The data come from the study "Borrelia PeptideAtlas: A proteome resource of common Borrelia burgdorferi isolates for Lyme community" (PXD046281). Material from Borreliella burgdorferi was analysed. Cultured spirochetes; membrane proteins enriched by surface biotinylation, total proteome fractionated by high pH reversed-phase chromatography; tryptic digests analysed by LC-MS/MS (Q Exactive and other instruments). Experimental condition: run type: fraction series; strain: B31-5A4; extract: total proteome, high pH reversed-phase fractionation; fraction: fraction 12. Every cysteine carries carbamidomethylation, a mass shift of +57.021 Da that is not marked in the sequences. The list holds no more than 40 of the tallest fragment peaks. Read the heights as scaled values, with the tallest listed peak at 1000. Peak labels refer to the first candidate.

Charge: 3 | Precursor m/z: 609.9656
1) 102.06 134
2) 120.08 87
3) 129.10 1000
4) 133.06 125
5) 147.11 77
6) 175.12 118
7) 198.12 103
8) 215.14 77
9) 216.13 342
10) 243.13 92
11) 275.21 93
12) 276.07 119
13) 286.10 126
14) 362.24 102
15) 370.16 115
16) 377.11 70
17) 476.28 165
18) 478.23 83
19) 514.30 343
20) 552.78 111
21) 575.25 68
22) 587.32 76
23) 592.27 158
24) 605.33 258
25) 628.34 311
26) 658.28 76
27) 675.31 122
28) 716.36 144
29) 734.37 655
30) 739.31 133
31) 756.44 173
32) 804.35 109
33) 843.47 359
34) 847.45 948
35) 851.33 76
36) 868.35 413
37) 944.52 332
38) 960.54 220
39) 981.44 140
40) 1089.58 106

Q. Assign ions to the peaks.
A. y1 147.11, y2 275.21, y3 362.24, y4 476.28, y5 605.33, y6 734.37, y7 847.45, y8 960.54, y9 1089.58, b2 216.13, b4 478.23, b5 592.27, b6 739.31, b6++ 370.16, b7 868.35, b8 981.44, y1-H2O 129.10, y5-H2O 587.32, y6-H2O 716.36, b2-H2O 198.12, b5-NH3 575.25, b6-CH4SO 675.31, b7-CH4SO 804.35, b7-NH3 851.33, internal-EI-CO 215.14, internal-EI 243.13, internal-DNM(+15.99) 377.11, imm(E) 102.06, imm(F) 120.08

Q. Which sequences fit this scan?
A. SKFDNM(+15.99)EILEENSKK
Assignment confidence: 99%
Could also be: none close

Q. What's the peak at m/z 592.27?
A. The peak at m/z 592.27 belongs to b5, i.e. the first 5 residues (SKFDN), charge 1+.

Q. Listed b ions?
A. b2, b4, b5, b6, b7 and b8.

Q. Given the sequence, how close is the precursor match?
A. Error in ppm: +1.6 (calculated m/z 609.9646).